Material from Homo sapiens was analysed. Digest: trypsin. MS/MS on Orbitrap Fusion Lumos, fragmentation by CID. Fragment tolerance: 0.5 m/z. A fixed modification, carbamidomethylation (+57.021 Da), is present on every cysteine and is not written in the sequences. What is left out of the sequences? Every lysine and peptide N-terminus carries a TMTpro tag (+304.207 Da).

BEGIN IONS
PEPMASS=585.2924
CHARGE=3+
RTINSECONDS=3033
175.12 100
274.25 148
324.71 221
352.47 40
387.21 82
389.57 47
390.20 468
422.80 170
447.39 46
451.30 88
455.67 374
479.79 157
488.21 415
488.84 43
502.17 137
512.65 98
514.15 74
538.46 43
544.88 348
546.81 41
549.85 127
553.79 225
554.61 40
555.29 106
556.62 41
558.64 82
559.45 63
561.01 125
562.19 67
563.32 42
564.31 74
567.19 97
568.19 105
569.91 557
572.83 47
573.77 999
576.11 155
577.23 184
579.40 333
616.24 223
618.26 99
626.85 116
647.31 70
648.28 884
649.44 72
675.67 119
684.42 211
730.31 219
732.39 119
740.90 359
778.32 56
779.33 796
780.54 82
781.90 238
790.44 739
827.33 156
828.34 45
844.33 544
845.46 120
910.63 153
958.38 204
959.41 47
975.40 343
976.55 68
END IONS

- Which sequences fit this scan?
  ASNAMMNNNDLVR
Match probability: 99%
Alternatives: nothing close

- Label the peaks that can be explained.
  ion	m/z
y1	175.12
y2	274.25
y3	387.21
y4	502.17
y5	616.24
y6	730.31
y7	844.33
y7^2	422.80
y8	975.40
y8^2	488.21
y9^2	553.79
b3	577.23
b4	648.28
b5	779.33
b6^2	455.67
b7^2	512.65
b8^2	569.91
b9^2	626.85
b10^2	684.42
b11^2	740.90
b12^2	790.44
y7-NH3	827.33
y8-NH3	958.38
precursor-H2O^3	579.40
b4 iso1	649.44
y7-NH3 iso1	828.34
y7 iso1	845.46
y8-NH3 iso1	959.41
y8 iso1	976.55

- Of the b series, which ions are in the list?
  b3, b4, b5, b6, b7, b8, b9, b10, b11 and b12.

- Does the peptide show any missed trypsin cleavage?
  Count: 0.